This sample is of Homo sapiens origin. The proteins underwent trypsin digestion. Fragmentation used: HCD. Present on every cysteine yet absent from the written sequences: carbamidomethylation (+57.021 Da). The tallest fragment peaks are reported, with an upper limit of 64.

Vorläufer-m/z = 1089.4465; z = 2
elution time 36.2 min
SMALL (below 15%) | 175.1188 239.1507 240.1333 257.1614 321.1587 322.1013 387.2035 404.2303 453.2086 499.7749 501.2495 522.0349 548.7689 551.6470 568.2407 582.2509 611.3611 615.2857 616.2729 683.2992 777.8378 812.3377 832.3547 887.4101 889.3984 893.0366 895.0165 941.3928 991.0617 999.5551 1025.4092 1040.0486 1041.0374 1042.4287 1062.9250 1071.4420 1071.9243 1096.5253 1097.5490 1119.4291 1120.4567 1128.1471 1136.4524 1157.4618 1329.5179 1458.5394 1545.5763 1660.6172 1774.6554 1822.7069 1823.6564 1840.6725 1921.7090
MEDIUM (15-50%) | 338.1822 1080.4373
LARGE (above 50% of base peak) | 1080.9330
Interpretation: QKFNDSEGDDTEETEDYR
Confidence: 99%
Molecular formula: C88H128N24O41
Calculated mass: 2176.8669 Da
Precursor error: +5.3 ppm
Explained intensity: 84%
Bond coverage: 16 of 17
Species: Homo sapiens
Measured neutral mass: 2176.878 Da
Peak identities: 175.1188: y1, 338.1822: y2, 453.2086: y3, 582.2509: y4, 683.2992: y5, 812.3377: y6, 941.3928: y7, 1042.4287: y8, 1157.4618: y9, 1329.5179: y11, 1458.5394: y12, 1545.5763: y13, 1660.6172: y14, 1774.6554: y15, 1921.7090: y16, 1025.4092: y17++, 257.1614: b2, 404.2303: b3, 1136.4524: b10, 1840.6725: b16, 321.1587: y2-NH3, 239.1507: b2-H2O, 240.1333: b2-NH3, 387.2035: b3-NH3, 501.2495: b4-NH3, 615.2857: b5-H2O, 616.2729: b5-NH3, 832.3547: b7-NH3, 1119.4291: b10-NH3, 1822.7069: b16-H2O, 1823.6564: b16-NH3, 1080.4373: precursor-H2O++, 1080.9330: precursor-NH3++